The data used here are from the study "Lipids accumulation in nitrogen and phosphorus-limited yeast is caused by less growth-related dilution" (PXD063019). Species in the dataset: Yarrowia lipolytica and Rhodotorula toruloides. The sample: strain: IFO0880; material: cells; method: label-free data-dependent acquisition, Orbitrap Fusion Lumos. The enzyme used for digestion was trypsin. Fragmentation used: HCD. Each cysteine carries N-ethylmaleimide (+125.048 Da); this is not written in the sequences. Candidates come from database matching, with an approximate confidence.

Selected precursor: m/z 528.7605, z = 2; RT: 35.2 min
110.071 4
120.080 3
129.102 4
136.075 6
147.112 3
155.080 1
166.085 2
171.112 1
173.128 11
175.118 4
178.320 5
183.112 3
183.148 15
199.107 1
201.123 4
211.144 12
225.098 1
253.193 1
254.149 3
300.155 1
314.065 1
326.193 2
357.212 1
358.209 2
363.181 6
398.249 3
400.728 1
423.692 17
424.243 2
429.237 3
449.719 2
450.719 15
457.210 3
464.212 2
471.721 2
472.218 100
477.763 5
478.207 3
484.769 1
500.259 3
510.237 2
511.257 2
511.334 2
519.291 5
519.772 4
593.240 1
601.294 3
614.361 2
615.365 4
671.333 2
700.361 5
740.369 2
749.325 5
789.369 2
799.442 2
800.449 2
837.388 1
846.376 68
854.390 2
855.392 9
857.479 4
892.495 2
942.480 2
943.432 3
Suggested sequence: IPPGVDDGMR - 99%
Mods: none | Chemical formula: C44H73N13O15S | Precursor error: -0.5 ppm | Share of listed intensity explained: 60% | Backbone bonds with an ion: 7 of 9 | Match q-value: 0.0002 | Order not fixed by the main ion series: G4-V5, G8-M9
Assigned peaks:
110.071 4 n/a
120.080 3 n/a
129.102 4 n/a
136.075 6 n/a
147.112 3 n/a
155.080 1 int. PG
166.085 2 n/a
171.112 1 n/a
173.128 11 n/a
175.118 4 y1
178.320 5 n/a
183.112 3 n/a
183.148 15 a2
199.107 1 n/a
201.123 4 n/a
211.144 12 b2
225.098 1 n/a
253.193 1 n/a
254.149 3 int. PGV
300.155 1 n/a
314.065 1 n/a
326.193 2 n/a
357.212 1 n/a
358.209 2 n/a
363.181 6 y3
398.249 3 n/a
400.728 1 n/a
423.692 17 y8^2
424.243 2 n/a
429.237 3 n/a
449.719 2 n/a
450.719 15 n/a
457.210 3 n/a
464.212 2 n/a
471.721 2 n/a
472.218 100 y9^2
477.763 5 n/a
478.207 3 y4
484.769 1 n/a
500.259 3 n/a
510.237 2 n/a
511.257 2 n/a
511.334 2 n/a
519.291 5 n/a
519.772 4 n/a
593.240 1 y5
601.294 3 n/a
614.361 2 n/a
615.365 4 n/a
671.333 2 n/a
700.361 5 n/a
740.369 2 n/a
749.325 5 y7
789.369 2 n/a
799.442 2 n/a
800.449 2 n/a
837.388 1 n/a
846.376 68 y8
854.390 2 n/a
855.392 9 n/a
857.479 4 n/a
892.495 2 n/a
942.480 2 n/a
943.432 3 y9